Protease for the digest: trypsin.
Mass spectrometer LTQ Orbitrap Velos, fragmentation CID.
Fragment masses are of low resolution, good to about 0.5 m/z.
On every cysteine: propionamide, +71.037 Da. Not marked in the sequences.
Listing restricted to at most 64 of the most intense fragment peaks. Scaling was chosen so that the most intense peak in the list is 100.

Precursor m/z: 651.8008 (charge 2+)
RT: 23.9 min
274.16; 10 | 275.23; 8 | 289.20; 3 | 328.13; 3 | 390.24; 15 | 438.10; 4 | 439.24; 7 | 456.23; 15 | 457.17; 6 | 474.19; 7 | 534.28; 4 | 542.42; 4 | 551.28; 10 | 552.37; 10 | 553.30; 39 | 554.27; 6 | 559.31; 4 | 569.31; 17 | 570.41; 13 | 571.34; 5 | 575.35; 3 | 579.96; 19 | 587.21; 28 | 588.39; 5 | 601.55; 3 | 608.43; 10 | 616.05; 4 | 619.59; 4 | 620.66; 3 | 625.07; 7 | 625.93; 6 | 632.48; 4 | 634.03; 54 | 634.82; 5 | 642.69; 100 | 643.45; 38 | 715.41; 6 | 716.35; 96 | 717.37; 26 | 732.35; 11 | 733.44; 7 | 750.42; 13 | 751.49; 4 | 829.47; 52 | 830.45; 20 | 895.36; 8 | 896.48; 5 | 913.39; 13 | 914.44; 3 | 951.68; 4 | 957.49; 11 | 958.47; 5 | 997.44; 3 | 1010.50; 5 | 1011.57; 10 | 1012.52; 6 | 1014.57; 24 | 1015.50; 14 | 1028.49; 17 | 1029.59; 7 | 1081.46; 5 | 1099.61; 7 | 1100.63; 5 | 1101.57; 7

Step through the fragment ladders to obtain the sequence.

A precursor at m/z 651.8008 with charge 2+ means a neutral mass of 1301.587 Da.

y ions read from the C-terminal end; the starting point is water plus a proton (19.018):
y 275.23: +256.21 = tentatively K/Q + K/Q
y 390.24: +115.01 = D
y 553.30: +163.06 = Y
y 716.35: +163.05 = Y
y 829.47: +113.12 = L/I
y 957.49: +128.02 = K/Q
y 1014.57: +57.08 = G
y 1101.57: +87.00 = S
The whole peptide (MH+) lies 201.02 above the last y ion, matching a gap that fits N + S (order open)

The b series is read from the N-terminus and starts from a proton (1.007):
b 289.20: +288.19 = a gap that fits C(+71.04) + N (order open)
b 474.19: +184.99 = a gap that fits A + N, or G + K/Q (order open)
b 587.21: +113.02 = L/I
b 750.42: +163.21 = Y
b 913.39: +162.97 = Y
b 1028.49: +115.10 = D
b 1099.61: +71.12 = A
Last b -> MH+ - H2O (whole peptide): 184.97 = a gap that fits A + N, or G + K/Q (order open)

These steps get as far as [201.02]SG(K/Q)LYYDA[184.97], leaving the gaps open. Read L as L or I.

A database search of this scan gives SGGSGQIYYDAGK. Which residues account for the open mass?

201.02: SGG, 201.075 by calculation
184.97: GK, 185.116 by calculation
Calculated mass 1301.589 Da; observed 1301.587 Da.

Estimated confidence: 99%
Matched peaks: 275.23 y3, 289.20 b4, 328.13 b5-18, 390.24 y4, 456.23 b6-18, 474.19 b6, 551.28 y10^2+, 553.30 y5, 554.27 y5 isotope, 559.31 a7, 569.31 b7-18, 579.96 y11^2+, 587.21 b7, 588.39 b7 isotope, 608.43 y12^2+, 642.69 precursor-18^2+, 716.35 y6, 717.37 y6 isotope, 732.35 b8-18, 750.42 b8, 751.49 b8 isotope, 829.47 y7, 830.45 y7 isotope, 895.36 b9-18, 913.39 b9, 914.44 b9 isotope, 957.49 y8, 958.47 y8 isotope, 997.44 y9-17, 1010.50 b10-18, 1014.57 y9, 1015.50 y9 isotope, 1028.49 b10, 1029.59 b10 isotope, 1081.46 b11-18, 1099.61 b11, 1100.63 b11 isotope, 1101.57 y10